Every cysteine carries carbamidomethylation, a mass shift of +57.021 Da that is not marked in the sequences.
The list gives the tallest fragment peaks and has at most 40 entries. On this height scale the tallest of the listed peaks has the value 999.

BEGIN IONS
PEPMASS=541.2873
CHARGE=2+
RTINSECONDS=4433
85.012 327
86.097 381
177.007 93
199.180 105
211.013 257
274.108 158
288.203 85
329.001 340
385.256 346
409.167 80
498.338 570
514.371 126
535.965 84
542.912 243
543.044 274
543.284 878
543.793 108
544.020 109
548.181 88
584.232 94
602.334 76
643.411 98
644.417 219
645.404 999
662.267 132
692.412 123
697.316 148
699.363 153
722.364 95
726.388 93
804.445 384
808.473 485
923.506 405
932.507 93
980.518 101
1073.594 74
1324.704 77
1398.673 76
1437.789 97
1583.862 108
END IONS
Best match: TGDYFIPLR
Match probability: 99%
Formula: C51H76N12O14
Theoretical neutral mass: 1080.5604 Da
Share of listed intensity explained: 43%
Bonds covered: 7 of 8
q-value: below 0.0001
Observed mass: 1080.560 Da
Residues whose order the peaks leave open: L8-R9
Matched peaks: 288.203 [y2], 385.256 [y3], 498.338 [y4], 645.404 [y5], 808.473 [y6], 923.506 [y7], 980.518 [y8], 274.108 [b3], 584.232 [b5], 697.316 [b6], 86.097 [immonium L/I]

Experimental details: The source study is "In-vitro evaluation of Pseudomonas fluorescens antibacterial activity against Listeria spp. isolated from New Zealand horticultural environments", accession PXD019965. This sample is of Pseudomonas fluorescens origin. Sample conditions: material: cells; medium: BHI broth; time: 24 h growth; extract: whole-cell lysate, tryptic digest. The proteins underwent trypsin digestion. The instrument was TripleTOF 6600.